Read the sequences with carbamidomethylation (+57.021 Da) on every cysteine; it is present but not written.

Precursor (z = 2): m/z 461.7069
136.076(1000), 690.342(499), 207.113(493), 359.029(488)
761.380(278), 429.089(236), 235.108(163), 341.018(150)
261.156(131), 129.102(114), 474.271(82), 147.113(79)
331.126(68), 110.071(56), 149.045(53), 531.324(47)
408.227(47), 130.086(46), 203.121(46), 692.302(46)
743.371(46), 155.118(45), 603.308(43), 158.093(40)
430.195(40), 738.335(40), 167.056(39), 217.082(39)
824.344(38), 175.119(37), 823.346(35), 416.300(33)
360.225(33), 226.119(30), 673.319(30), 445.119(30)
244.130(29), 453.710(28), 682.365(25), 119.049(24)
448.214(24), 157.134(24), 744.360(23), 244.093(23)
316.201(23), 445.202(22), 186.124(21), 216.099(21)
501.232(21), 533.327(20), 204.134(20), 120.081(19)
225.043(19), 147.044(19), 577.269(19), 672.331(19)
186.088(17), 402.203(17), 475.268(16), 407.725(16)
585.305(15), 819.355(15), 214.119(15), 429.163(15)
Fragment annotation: y1-H2O 129.102, y1 147.113, H immonium 110.071, y1-NH3 130.086, a2 203.121, y6 692.302, y7 823.346, y2-H2O 186.124, y2 204.134, y5 577.269
Putative peptide: VMDVHDGK + a sodium ion in place of a proton (+21.982 Da) (site open) (prob. 0.40); or something else (prob. 0.60)
Observed mass: 921.399 Da

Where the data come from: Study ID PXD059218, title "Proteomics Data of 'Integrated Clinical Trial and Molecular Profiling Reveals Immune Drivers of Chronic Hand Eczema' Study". Sample origin: Homo sapiens. Sample details: material: skin. The proteins were cleaved with trypsin. Instrument and fragmentation method: Orbitrap Exploris 480, HCD.